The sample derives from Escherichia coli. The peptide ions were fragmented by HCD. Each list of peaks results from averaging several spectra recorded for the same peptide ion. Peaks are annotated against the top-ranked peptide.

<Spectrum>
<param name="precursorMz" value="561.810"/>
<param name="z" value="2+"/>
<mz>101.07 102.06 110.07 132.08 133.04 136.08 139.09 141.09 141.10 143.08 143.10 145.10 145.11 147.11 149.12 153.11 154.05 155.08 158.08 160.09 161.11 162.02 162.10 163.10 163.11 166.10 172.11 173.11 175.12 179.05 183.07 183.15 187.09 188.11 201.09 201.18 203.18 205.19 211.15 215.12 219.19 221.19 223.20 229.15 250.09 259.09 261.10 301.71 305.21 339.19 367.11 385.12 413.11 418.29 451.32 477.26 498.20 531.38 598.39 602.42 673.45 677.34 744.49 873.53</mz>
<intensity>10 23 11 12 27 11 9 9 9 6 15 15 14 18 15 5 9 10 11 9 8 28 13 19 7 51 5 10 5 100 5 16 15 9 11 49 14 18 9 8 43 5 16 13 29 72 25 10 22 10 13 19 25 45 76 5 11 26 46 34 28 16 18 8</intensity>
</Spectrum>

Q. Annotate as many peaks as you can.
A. 179.05 (y1 +C[Carbamidomethyl]), 250.09 (y2 +A), 418.29 (b1 +[iTRAQ8plex]-L), 531.38 (b2 +I), 602.42 (b3 +A), 673.45 (b4 +A), 744.49 (b5 +A), 873.53 (b6 +E), 102.06 (immonium E), 133.04 (immonium C(cam)), 305.21 (whole tag)

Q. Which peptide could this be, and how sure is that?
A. [iTRAQ8plex]-LIAAAEAC[Carbamidomethyl] [99%]

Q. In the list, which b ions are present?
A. b1, b2, b3, b4, b5 and b6.

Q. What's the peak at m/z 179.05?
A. Ion: y1. m/z: 179.05. Corresponds to the last residue (C), charge 1+.

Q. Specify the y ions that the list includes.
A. y1 and y2.

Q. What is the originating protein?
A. 5'-methylthioadenosine/S-adenosylhomocysteine nucleosidase (mtnN, P0AF12), residues 125 to 132.